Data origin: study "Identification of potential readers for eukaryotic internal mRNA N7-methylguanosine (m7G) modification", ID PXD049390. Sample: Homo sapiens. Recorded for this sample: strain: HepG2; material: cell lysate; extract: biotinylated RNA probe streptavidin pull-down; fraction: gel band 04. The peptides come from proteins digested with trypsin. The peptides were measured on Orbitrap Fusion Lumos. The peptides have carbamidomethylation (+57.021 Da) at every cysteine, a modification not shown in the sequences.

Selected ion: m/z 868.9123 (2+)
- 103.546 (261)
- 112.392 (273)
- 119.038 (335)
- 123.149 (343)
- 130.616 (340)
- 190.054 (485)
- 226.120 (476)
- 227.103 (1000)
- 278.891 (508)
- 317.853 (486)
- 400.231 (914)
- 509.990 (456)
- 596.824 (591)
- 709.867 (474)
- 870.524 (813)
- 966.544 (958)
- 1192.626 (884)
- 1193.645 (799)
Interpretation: [+42.0106]-M[+15.9949]EPEPEPAAVEVPAGR (high)
Modified residues: acetylation on the N-terminus and oxidation on M1 | Molecular formula: C74H117N19O27S | Organism: Homo sapiens | Order not shown by the fragments: P3-E4, P5-E6, P7-V12, P13-R16
Fragment assignments: 190.054 is b1 | 226.120 is internal PAG | 227.103 is internal EP | 400.231 is y4 | 596.824 is y12^2+ | 709.867 is y14^2+ | 966.544 is y10 | 1192.626 is y12